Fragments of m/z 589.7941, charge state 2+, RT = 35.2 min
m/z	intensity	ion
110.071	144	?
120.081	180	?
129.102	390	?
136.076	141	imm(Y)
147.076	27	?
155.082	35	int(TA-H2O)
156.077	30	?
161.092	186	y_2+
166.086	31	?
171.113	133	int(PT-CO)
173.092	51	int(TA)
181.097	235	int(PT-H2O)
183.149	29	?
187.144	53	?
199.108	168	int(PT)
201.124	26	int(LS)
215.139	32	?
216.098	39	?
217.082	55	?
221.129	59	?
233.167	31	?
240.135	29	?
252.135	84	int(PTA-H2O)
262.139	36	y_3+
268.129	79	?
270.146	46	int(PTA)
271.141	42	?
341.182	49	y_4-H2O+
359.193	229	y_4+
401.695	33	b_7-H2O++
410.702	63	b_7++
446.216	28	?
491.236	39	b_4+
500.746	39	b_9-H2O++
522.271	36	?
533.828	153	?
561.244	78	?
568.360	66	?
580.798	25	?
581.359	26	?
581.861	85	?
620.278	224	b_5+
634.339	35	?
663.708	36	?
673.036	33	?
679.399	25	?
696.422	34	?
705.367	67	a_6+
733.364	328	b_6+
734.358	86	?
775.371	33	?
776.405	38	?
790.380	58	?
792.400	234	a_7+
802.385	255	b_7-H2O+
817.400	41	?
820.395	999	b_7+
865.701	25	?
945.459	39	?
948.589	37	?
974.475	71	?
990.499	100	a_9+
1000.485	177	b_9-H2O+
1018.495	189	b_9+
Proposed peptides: {"RNGYELSPTAA": "99%"}
Modified residues: none
Chemical formula: C50H79N15O18
Precursor error: +0.8 ppm
Backbone bonds with an ion: 6 of 10
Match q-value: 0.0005
Taxon: Homo sapiens
Measured neutral mass: 1177.574 Da
Stretches of unproven order: R1-Y4

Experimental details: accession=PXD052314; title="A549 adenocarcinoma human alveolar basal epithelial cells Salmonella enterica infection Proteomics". Species listed for the study: Escherichia coli and Homo sapiens. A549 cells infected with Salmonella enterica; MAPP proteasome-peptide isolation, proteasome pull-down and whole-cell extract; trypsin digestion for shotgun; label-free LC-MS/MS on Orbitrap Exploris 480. Sample conditions: strain: A549; material: cells. The workflow contained no protease digestion step. Fragmentation was carried out by HCD, with Orbitrap Exploris 480 as the instrument.